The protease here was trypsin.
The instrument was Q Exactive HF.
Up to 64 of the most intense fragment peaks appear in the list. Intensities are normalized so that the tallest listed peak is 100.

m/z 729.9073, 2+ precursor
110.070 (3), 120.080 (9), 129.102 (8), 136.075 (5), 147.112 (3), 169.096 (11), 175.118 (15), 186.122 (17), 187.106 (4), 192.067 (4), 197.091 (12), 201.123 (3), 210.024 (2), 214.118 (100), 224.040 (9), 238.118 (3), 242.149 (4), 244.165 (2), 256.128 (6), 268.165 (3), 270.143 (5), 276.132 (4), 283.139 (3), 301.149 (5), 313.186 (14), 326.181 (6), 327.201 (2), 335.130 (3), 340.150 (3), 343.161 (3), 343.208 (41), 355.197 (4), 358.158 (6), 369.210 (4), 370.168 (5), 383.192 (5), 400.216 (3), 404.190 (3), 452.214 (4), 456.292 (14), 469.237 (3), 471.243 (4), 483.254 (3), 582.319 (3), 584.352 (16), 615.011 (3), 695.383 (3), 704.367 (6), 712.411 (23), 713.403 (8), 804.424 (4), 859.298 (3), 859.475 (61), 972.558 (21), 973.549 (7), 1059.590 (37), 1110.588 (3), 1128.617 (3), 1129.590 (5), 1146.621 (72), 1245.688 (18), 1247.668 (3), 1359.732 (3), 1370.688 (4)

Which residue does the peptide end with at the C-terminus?
R, that is, arginine.

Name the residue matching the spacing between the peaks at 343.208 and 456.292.
The gap equals 113.084 and corresponds to leucine or isoleucine (L/I), which has a residue mass of 113.084.

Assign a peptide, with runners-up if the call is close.
VNVSSIFQQLPAR
Chance of being right: 0.99

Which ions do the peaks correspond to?
b2 214.118, y10 1146.621, y7 859.475, y3 343.208, y9 1059.590, y6 712.411, y8 972.558, y11 1245.688, a2 186.122, y5 584.352, y1 175.118, b3 313.186, y4 456.292, b2-NH3 197.091, internal PA 169.096, immonium F 120.080, y3-NH3 326.181, internal NVS 301.149, y10-NH3 1129.590, b4-NH3 383.192, internal FQ 276.132, internal VS 187.106, internal QL 242.149, y10-H2O 1128.617, b5-H2O 469.237, internal SI 201.123, y12 1359.732, b4 400.216, internal FQQ 404.190, b6-H2O 582.319, y6-NH3 695.383, internal NVS-H2O 283.139

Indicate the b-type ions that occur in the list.
b2, b3 and b4.